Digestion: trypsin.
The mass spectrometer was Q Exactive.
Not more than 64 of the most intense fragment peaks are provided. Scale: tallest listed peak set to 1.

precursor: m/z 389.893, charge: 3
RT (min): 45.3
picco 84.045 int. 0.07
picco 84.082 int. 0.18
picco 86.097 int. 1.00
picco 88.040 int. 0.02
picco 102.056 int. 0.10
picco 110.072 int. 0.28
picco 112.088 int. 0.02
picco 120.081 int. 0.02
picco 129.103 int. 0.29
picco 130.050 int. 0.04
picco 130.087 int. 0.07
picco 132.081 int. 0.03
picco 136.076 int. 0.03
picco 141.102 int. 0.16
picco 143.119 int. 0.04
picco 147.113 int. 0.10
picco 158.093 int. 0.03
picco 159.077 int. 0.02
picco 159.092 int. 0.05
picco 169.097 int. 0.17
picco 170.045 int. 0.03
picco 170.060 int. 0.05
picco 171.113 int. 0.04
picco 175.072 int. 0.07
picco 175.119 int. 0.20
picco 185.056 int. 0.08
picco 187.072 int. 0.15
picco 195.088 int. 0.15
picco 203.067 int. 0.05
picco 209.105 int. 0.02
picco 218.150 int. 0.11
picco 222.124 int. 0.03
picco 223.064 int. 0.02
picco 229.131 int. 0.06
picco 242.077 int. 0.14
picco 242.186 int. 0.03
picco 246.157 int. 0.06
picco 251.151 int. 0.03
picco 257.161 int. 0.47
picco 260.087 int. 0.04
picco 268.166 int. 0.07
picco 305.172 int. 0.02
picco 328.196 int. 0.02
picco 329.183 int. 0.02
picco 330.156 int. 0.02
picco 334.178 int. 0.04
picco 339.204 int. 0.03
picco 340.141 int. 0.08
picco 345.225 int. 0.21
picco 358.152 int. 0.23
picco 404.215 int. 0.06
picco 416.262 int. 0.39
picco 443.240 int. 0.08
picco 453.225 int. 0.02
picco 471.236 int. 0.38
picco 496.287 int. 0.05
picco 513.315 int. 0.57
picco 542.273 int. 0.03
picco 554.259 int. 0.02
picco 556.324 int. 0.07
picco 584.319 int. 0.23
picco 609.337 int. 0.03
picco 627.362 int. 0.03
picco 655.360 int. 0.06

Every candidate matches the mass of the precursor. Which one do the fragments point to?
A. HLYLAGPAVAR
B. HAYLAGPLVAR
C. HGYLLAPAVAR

Chosen: C (HGYLLAPAVAR). b and y ions with a match: 8 for A, 4 for B and 11 for C.

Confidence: 0.99
Fragment matches:
86.097: imm(L/I)
110.072: imm(H)
112.088: imm(R-NH3)
136.076: imm(Y)
141.102: AP-CO internal
143.119: AV-CO internal
158.093: y1-NH3
169.097: AP internal
171.113: AV internal
175.119: y1
195.088: b2
229.131: y2-NH3
246.157: y2
257.161: y5^2+
268.166: PAV internal
328.196: y3-NH3
330.156: a3
334.178: GYL internal
339.204: APAV internal
340.141: b3-H2O
345.225: y3
358.152: b3
416.262: y4
443.240: a4
453.225: b4-H2O
471.236: b4
496.287: y5-NH3
513.315: y5
556.324: a5
584.319: b5
627.362: a6
655.360: b6